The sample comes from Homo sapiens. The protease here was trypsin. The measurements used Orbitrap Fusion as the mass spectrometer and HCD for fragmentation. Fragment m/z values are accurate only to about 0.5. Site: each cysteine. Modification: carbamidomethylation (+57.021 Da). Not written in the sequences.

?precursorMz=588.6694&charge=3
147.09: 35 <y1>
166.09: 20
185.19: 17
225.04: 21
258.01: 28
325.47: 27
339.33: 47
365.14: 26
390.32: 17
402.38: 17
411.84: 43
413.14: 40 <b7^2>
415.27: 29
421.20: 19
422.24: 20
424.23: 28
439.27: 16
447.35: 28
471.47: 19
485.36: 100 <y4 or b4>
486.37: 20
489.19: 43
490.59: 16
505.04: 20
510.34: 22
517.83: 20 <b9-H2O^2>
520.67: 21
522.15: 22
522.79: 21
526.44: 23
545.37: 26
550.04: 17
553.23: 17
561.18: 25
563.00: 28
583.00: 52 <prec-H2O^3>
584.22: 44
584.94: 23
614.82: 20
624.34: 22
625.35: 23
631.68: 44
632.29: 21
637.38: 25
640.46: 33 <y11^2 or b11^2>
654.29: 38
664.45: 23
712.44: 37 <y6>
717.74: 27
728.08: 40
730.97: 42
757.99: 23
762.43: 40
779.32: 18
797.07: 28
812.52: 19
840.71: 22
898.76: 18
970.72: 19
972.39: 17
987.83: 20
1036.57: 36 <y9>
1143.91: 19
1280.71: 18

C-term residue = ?
K = lysine.

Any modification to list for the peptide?
No, none.

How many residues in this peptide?
15 residues long.

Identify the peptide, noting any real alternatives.
LKDKNEPVQNLPIQK (firm)